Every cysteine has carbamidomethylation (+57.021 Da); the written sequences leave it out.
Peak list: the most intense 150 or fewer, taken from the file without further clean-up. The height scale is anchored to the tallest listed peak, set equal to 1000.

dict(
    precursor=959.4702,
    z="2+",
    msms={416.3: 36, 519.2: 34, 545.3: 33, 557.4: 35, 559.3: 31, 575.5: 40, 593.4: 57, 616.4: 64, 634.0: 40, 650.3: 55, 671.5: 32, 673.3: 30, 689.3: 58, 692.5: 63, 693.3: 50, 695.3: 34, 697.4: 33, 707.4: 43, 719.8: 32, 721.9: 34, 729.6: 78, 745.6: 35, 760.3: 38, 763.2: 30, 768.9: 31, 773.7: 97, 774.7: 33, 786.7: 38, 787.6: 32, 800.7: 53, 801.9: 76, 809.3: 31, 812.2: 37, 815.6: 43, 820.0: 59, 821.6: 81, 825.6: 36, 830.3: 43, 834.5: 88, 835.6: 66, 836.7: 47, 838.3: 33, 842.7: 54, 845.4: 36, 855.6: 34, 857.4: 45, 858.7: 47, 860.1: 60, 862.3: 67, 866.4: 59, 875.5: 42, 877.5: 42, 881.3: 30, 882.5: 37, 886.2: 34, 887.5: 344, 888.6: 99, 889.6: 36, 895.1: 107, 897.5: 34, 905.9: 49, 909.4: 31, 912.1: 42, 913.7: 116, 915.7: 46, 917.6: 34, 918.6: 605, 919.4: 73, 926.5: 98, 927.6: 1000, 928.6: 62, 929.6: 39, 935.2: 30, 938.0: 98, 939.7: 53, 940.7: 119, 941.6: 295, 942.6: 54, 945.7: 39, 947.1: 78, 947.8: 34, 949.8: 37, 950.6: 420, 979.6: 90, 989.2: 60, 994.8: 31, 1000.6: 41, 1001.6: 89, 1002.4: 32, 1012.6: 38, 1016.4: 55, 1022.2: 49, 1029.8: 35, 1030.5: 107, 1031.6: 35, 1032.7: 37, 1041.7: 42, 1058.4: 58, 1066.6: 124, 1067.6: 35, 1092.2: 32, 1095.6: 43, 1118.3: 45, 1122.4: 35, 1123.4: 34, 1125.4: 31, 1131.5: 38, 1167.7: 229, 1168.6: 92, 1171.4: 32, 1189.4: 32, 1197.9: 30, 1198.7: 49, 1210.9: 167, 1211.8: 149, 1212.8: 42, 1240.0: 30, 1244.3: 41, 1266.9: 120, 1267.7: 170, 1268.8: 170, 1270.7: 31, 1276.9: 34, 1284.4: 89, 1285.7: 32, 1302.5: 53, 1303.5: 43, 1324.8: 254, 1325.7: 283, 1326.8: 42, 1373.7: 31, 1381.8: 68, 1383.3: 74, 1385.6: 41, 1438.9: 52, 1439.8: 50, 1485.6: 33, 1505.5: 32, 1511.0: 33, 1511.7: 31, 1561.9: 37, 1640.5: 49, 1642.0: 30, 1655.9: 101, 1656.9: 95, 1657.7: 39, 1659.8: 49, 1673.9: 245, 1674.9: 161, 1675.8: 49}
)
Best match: EM[Oxidation]MEDVTSHLLAEGVLK
How sure: moderate
Lower-ranked matches: EMM[Oxidation]EDVTSHLLAEGVLK, very weak
The site of the modification is ambiguous.
Precursor neutral mass: 1916.926 Da
Ions assigned, assuming the first: 950.6 is p-H2O(2+), 1167.7 is y11, 1066.6 is y10, 1266.9 is y12, 895.1 is y16(2+), 1168.6 is y11 13C, 979.6 is y9, 1284.4 is b11-H2O, 821.6 is y15(2+), 729.6 is y7, 1381.8 is y13, 616.4 is y6, 1058.4 is b9-H2O, 416.3 is y4, 1067.6 is y10 13C, 519.2 is b4-H2O, 545.3 is y5, 1171.4 is b10-H2O, 1189.4 is b10, 1373.7 is b12

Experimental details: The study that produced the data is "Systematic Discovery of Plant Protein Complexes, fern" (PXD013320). Sample origin: Ceratopteris richardii. Experimental condition: run type: fraction series; material: frond extract; extract: native extract, size exclusion chromatography. The proteins underwent trypsin digestion. The mass spectrometer used for acquisition was Orbitrap Fusion. Fragment masses are of low resolution, good to about 0.5 m/z.